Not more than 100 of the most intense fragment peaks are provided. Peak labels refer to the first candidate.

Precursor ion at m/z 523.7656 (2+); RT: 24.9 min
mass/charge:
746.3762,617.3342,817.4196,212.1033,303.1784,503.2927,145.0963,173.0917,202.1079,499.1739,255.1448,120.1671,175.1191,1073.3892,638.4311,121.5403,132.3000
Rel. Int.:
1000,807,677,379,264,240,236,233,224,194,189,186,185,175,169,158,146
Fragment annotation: 145.0963 = AT-CO internal, 173.0917 = AT internal, 175.1191 = y1, 212.1033 = b3-H2O, 303.1784 = y2, 503.2927 = y4, 617.3342 = y5, 746.3762 = y6, 817.4196 = y7
Proposed sequence: GATAENSLQR
Reliability: 99%
Modifications: none | Chemical formula: C41H71N15O17 | Calculated mass: 1045.5152 Da | Error: +1.3 ppm | Observed mass: 1045.517 Da | Order not fixed by the main ion series: G1-T3, S7-L8

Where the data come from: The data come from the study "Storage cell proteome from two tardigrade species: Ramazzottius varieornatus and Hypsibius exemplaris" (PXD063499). Organisms in this study: Ramazzottius varieornatus and Hypsibius exemplaris. Experimental condition: material: storage cells; treatment: starved 48 h. Digestion protease: trypsin. Data were collected with HCD fragmentation on Orbitrap Exploris 480.